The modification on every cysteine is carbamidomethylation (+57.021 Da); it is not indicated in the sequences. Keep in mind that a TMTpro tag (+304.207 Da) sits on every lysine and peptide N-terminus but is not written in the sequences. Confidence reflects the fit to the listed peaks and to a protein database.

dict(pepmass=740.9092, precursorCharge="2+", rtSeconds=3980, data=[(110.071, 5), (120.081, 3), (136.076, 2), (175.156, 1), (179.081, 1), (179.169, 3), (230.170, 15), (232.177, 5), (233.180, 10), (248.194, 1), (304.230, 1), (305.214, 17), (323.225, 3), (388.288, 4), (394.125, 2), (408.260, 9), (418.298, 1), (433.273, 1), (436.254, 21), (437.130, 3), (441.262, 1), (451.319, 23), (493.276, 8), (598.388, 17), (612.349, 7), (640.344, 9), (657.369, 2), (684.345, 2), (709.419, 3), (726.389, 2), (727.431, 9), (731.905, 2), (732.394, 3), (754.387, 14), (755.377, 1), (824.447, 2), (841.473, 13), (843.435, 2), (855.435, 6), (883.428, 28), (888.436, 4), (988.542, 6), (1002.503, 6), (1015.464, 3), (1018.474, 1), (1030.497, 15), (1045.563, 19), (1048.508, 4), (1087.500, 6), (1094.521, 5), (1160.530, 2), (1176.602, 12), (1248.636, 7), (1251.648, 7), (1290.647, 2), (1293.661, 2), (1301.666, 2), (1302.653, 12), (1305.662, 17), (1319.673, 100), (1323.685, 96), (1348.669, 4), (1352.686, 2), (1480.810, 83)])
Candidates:
1) MGFNEFK | high
PTMs: only the fixed ones
Precursor error: -0.2 ppm
Intensity explained: 48%
Bond coverage: 6 of 6
Organism: Rattus norvegicus
Annotation: 1480.81 = precursor, 883.43 = b5, 451.32 = y1, 436.25 = b1, 1045.56 = y6, 598.39 = y2, 305.21 = tag ion, 1030.50 = b6, 754.39 = b4, 841.47 = y4, 727.43 = y3, 640.34 = b3, 408.26 = a1, 493.28 = b2, 612.35 = a3, 1002.50 = a6, 855.44 = a5, 988.54 = y5, 732.39 = precursor-NH3^2+, 709.42 = y3-H2O, 120.08 = imm. F, 731.91 = precursor-H2O^2+, 726.39 = a4, 824.45 = y4-NH3

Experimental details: Species of origin: Rattus norvegicus. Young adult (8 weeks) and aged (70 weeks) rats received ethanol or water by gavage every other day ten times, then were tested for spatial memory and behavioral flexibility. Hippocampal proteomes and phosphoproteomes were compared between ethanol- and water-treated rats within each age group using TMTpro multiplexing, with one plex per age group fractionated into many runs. Experimental condition: material: hippocampus; time: aged (70 weeks old at start); tmt mix: ethanol gavage and water gavage rats; fraction: 11. Enzyme: trypsin. The mass spectrometer used for acquisition was Q Exactive HF.